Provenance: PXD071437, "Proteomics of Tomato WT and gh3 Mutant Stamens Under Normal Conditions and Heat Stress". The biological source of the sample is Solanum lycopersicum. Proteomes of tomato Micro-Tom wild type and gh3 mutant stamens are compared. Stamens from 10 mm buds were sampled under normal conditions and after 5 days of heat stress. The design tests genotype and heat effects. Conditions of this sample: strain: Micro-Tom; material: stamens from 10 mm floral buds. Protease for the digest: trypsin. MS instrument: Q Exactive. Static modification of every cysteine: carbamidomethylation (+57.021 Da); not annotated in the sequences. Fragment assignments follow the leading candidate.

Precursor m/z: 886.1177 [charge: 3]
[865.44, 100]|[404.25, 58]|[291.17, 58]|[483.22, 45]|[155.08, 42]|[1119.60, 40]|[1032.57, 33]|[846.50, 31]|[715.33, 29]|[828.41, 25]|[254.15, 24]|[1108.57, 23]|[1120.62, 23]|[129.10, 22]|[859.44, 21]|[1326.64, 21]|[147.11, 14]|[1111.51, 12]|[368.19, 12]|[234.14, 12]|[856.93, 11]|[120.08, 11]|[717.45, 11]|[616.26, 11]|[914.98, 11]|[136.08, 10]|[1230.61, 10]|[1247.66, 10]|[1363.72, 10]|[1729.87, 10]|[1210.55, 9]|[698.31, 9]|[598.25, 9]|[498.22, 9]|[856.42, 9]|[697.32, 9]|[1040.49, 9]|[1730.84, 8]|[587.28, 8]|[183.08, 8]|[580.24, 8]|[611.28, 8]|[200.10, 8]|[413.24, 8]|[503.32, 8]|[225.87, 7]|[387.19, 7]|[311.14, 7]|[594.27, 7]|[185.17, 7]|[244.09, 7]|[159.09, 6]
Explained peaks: {"y1": 147.11, "y2": 234.14, "y3": 291.17, "y4": 404.25, "y5": 503.32, "y7": 717.45, "y8": 846.50, "y9": 1032.57, "y10": 1119.60, "y11": 1247.66, "y16": 1729.87, "y16^2+": 865.44, "y17^2+": 914.98, "b6": 616.26, "b7": 715.33, "b8": 828.41, "y1-H2O": 129.10, "y11-NH3": 1230.61, "y16-H2O^2+": 856.42, "y16-NH3^2+": 856.93, "b2-H2O": 183.08, "b3-H2O": 311.14, "b6-H2O": 598.25, "b7-H2O": 697.32, "b7-NH3": 698.31, "internal PG": 155.08, "internal AQ": 200.10, "internal QD": 244.09, "internal VPG": 254.15, "internal PGVN": 368.19, "internal DTAV": 387.19, "internal PGVND": 483.22, "internal PGVNDQ": 611.28, "Imm-W": 159.09}
Best hit: EAQDTAVLVPGVNDQSWETLVIGSK
Confidence in the match: 99%
Calculated mass: 2655.3392 Da
Precursor error: -3.0 ppm
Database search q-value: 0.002
Source protein: Thioredoxin domain-containing protein (LOC101249435, A0A3Q7J583)
Location: 68-92
Organism: Solanum lycopersicum
Cleavage: one end was not made by the enzyme
Order not shown by the fragments: E1-A6, P10-D14, T19-L20